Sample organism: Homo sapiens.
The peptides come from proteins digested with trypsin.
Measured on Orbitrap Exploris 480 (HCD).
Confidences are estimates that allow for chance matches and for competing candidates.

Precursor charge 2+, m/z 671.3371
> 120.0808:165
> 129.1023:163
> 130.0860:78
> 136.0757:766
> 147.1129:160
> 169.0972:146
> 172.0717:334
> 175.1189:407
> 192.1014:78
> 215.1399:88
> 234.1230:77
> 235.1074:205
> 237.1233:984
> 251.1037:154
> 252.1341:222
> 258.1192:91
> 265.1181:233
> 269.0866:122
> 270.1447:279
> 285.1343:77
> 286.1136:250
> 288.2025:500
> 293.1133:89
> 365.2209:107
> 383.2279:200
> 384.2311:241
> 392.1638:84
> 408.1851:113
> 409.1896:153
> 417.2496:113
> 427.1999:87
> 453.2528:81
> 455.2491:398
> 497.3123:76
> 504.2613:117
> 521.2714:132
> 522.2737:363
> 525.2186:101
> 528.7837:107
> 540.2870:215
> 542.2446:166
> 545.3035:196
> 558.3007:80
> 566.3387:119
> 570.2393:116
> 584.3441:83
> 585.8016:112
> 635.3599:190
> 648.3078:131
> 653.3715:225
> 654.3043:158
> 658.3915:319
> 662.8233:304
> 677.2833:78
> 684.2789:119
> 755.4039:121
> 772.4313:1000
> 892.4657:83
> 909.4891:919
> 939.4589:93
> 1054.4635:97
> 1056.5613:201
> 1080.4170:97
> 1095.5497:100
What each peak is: imm(F) at 120.0808 | b2 at 172.0717 | y1 at 175.1189 | a3 at 258.1192 | b3-17 at 269.0866 | FH internal at 285.1343 | b3 at 286.1136 | y2 at 288.2025 | y3 at 417.2496 | y7(2+) at 455.2491 | y8(2+) at 528.7837 | a5 at 542.2446 | y4 at 545.3035 | b5 at 570.2393 | y9(2+) at 585.8016 | y5 at 658.3915 | p-17(2+) at 662.8233 | b6 at 684.2789 | y6-17 at 755.4039 | y6 at 772.4313 | y7-17 at 892.4657 | y7 at 909.4891 | b9 at 1054.4635 | y8 at 1056.5613
Suggested sequence: GNNFHNLQEIR (0.99)
Modified residues: none; Chemical formula: C57H88N20O18; Calculated mass: 1340.6585 Da; Error: +0.8 ppm; Explained intensity: 47%; Bonds covered: 9 of 10; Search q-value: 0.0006; Protein match: Anaphase-promoting complex subunit 10 (ANAPC10, Q9UM13); Protein positions: 99-109; Precursor neutral mass: 1340.660 Da